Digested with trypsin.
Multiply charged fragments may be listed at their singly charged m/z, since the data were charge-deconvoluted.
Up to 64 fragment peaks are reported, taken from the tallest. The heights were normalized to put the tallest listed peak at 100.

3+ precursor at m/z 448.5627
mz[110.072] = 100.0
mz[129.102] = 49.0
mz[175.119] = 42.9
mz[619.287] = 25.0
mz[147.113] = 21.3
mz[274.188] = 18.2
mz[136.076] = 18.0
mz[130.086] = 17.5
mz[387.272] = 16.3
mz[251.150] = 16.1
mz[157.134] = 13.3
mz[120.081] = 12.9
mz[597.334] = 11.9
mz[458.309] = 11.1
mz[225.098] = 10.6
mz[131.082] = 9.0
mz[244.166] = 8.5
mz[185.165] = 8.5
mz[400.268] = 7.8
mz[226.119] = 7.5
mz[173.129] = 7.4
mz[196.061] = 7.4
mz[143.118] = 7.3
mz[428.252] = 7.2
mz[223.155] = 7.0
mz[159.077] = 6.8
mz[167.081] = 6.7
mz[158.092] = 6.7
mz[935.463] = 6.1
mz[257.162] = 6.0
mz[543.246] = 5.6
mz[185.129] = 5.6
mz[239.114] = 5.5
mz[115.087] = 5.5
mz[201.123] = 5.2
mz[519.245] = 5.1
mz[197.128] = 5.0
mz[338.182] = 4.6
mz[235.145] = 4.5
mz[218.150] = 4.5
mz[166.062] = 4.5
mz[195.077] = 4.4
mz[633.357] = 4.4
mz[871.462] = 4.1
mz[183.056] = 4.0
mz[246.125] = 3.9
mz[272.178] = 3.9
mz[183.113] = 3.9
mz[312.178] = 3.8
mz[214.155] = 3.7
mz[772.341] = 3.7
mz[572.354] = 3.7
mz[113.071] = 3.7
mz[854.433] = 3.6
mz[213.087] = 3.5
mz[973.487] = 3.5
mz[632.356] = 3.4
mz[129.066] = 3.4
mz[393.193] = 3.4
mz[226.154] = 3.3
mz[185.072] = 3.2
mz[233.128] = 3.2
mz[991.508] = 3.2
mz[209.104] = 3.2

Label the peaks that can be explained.
y1+ +R	175.119
y2+ +V	274.188
y3+ +I	387.272
y4+ +A	458.309
y5+ +N	572.354
y8+ +TM(ox)D	935.463
b2+ +AS	159.077
y1-NH3+	158.092
y2-NH3+	257.162
y8-CH4SO+	871.462
a2+	131.082
a3+	244.166
int. SLH	338.182
Imm-H	110.072

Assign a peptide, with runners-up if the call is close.
ASLHTM(ox)DNAIVR (99%)